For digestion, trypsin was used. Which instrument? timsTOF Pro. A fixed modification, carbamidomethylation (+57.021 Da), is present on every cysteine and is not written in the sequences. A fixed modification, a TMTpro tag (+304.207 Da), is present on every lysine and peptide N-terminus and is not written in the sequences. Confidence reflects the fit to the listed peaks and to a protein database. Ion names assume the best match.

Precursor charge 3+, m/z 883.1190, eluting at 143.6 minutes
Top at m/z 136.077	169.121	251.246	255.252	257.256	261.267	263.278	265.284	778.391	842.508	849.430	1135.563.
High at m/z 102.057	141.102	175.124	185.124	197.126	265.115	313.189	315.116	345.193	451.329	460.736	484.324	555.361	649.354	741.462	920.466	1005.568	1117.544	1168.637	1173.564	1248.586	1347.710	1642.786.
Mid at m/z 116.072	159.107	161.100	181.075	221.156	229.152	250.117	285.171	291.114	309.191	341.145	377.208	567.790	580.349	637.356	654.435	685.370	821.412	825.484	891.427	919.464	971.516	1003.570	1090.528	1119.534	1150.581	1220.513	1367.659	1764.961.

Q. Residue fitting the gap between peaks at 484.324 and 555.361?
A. For a gap of 71.037, the match is alanine (A), with residue mass 71.037.

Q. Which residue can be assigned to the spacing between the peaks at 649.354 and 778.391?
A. The gap comes to 129.037. The residue that fits is glutamate (E), residue mass 129.043.

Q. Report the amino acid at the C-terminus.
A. Arginine, symbol R.

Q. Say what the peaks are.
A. 484.324 y4, 555.361 y5 +A, 654.435 y6 +V, 741.462 y7 +S, 842.508 y8 +T, 1005.568 y9 +Y, 1168.637 y10 +Y, 649.354 b3 +NTE, 778.391 b4 +E, 849.430 b5 +A, 920.466 b6 +A, 1135.563 b8 +NT, 1642.786 b12, 825.484 y8-17, 1117.544 b8-18, 1248.586 b9-18, 136.077 immonium Y

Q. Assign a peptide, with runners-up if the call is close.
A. NTEEAANTMVNYYTSVAPVLR [99%]

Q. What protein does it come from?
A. Polypyrimidine tract-binding protein 1 (LOC113838085, A0A8C2LBW3), residues 101 to 121 (shared; other genes: 9).